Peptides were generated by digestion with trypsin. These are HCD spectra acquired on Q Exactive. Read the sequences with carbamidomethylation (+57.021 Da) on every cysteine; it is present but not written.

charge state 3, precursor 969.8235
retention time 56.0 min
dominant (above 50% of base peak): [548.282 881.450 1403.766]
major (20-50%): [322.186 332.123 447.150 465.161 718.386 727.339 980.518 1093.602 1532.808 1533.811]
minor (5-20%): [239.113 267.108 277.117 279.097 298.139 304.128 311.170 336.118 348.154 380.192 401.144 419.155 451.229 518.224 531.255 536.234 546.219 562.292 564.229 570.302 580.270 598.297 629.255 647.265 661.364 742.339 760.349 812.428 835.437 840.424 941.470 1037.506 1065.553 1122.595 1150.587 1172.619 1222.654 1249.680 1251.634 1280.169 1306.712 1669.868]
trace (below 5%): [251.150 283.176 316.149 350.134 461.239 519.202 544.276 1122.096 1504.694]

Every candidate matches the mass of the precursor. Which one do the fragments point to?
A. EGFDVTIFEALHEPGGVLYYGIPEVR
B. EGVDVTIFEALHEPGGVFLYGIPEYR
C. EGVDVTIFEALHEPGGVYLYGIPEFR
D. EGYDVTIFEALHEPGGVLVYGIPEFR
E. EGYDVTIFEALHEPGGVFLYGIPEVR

Answer: D, EGYDVTIFEALHEPGGVLVYGIPEFR. Counting the matched b and y ions gives 0 for A, 1 for B, 6 for C, 21 for D and 14 for E.

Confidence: 0.99
Explained peaks: 1403.77 [y(13)], 881.45 [y(7)], 548.28 [y(4)], 718.39 [y(6)], 447.15 [b(4)-H2O], 980.52 [y(8)], 322.19 [y(2)], 1093.60 [y(9)], 465.16 [b(4)], 1533.81 [y(14) 13C], 1532.81 [y(14)], 332.12 [b(3)-H2O], 1669.87 [y(15)], 267.11 [int HE], 1172.62 [y(21)++], 647.27 [b(6)-H2O], 531.26 [y(4)-NH3], 451.23 [y(3)], 279.10 [int YD], 1122.60 [y(20)++ 13C], 536.23 [a(5)], 348.15 [int FEA], 1065.55 [y(19)++], 336.12 [int GYD], 661.36 [y(5)], 380.19 [int LHE], 546.22 [b(5)-H2O], 835.44 [y(15)++], 564.23 [b(5)], 277.12 [int FE], 311.17 [int PGGV], 1306.71 [y(12)], 760.35 [b(7)-H2O], 298.14 [int DVT-H2O], 1249.68 [y(11)], 239.11 [int HE-CO], 350.13 [b(3)], 461.24 [int IFEA], 316.15 [int DVT], 1122.10 [y(20)++], 1504.69 [b(13)], 251.15 [int LH]